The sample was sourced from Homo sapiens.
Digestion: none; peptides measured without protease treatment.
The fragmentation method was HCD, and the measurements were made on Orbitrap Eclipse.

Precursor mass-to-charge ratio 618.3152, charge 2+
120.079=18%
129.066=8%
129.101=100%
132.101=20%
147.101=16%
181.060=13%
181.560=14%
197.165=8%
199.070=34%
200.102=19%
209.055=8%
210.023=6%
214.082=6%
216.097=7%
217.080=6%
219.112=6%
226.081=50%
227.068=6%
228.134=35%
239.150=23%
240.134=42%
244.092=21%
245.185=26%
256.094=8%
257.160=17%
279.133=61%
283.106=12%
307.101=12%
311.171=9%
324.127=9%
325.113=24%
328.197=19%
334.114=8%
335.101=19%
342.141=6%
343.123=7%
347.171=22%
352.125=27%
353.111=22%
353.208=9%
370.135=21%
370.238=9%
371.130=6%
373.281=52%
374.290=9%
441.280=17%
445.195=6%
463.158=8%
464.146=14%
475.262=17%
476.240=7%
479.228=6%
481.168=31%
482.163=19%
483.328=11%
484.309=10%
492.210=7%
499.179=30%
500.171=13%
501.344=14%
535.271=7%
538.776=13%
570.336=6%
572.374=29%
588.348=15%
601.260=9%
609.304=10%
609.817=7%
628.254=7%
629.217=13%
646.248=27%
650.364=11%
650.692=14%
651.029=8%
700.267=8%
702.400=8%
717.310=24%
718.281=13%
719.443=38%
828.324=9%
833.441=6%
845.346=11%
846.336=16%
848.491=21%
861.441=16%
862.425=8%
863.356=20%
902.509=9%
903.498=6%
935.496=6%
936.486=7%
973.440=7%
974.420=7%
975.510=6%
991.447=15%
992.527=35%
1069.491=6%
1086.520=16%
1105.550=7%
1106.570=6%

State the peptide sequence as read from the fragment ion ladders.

Taking the precursor at m/z 618.3152 with its charge of 2+, we get a neutral mass of 1234.616 Da.

With water plus a proton (19.018) as the starting point, the y ladder from the C-terminus reads:
y1 132.101: +113.083 = L/I
y2 245.185: +113.084 = L/I
y3 373.281: +128.096 = K
y4 501.344: +128.063 = Q
y5 572.374: +71.030 = A
y6 719.443: +147.069 = F
y7 848.491: +129.048 = E
y9 992.527: +144.036 = tentatively G + S, order unknown
y10 1106.570: +114.043 = N
Subtract the last y ion from the whole peptide (MH+): 129.05 = E

b ladder, starting at 1.007 for a proton, read from the N-terminus:
b2 244.092: +243.085 = tentatively D + Q, or E + N, or G + W, order unknown
b? 863.356: +619.264 = a gap of unknown composition
b? 991.447: +128.091 = K
Difference between MH+ less water and the last b ion: 226.17 = perhaps L/I + L/I

These singly charged ions give only part of the sequence: EN[gap 144.036]EFAQKLL. L is written for L/I.

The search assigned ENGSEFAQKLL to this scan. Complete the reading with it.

144.036: GS, 144.053 by calculation
Whole peptide: calculated 1234.619 Da, measured 1234.616.

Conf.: very high, 99%
What each peak is:
120.079	imm F
132.101	y1
216.097	a2
226.081	b2-H2O
227.068	b2-NH3
244.092	b2
245.185	y2
283.106	b3-H2O
328.197	AQK internal
347.171	FAQ internal
370.135	b4-H2O
373.281	y3
441.280	AQKL internal
475.262	FAQK internal
483.328	y4-H2O
484.309	y4-NH3
499.179	b5-H2O
500.171	b5-NH3
501.344	y4
572.374	y5
609.304	parent-H2O++
646.248	b6-H2O
718.281	b7-NH3
719.443	y6
845.346	b8-H2O
846.336	b8-NH3
848.491	y7
863.356	b8
973.440	b9-H2O
974.420	b9-NH3
975.510	y9-NH3
991.447	b9
992.527	y9
1086.520	b10-H2O
1106.570	y10